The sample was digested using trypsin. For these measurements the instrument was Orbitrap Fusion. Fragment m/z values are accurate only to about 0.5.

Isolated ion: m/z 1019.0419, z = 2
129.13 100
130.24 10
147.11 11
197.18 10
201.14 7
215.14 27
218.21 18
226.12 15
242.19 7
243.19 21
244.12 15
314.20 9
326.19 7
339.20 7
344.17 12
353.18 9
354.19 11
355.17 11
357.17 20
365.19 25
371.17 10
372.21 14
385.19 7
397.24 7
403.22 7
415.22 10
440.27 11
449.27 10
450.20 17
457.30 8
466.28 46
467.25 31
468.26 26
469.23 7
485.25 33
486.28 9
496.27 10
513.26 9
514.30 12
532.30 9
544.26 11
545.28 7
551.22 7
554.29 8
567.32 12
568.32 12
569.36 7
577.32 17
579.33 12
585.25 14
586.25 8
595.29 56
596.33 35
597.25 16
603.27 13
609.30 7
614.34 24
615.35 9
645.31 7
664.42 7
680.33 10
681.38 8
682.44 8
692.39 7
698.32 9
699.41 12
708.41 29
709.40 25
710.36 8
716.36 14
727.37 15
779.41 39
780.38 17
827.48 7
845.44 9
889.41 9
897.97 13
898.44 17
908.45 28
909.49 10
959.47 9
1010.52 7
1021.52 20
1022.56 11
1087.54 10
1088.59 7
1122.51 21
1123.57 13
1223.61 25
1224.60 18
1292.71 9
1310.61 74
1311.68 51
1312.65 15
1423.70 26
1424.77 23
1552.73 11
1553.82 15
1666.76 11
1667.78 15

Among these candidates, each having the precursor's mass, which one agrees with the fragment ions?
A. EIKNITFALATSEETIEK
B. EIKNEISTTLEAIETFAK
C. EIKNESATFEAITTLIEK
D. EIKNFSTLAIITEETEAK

The peptide is EIKNEISTTLEAIETFAK (B).

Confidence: high
Explained peaks: 129.13 (y1-H2O), 1310.61 (y12), 595.29 (y5), 1311.68 (y12 iso1), 466.28 (y4), 779.41 (y7), 485.25 (b4), 708.41 (y6), 908.45 (y8), 215.14 (a2), 1423.70 (y13), 1223.61 (y11), 365.19 (y3), 614.34 (b5), 243.19 (b2), 1122.51 (y10), 1021.52 (y9), 1224.60 (y11 iso1), 218.21 (y2), 780.38 (y7 iso1), 898.44 (b8-NH3), 577.32 (y5-H2O), 1553.82 (b14-H2O), 727.37 (b6), 897.97 (y16++), 1123.57 (y10 iso1), 699.41 (a6), 147.11 (y1), 1666.76 (y15), 1552.73 (y14), 1022.56 (y9 iso1), 354.19 (b3-NH3), 371.17 (b3), 449.27 (y4-NH3), 909.49 (y8 iso1), 486.28 (b4 iso1), 615.35 (b5 iso1), 353.18 (b3-H2O), 457.30 (a4), 201.14 (y2-NH3)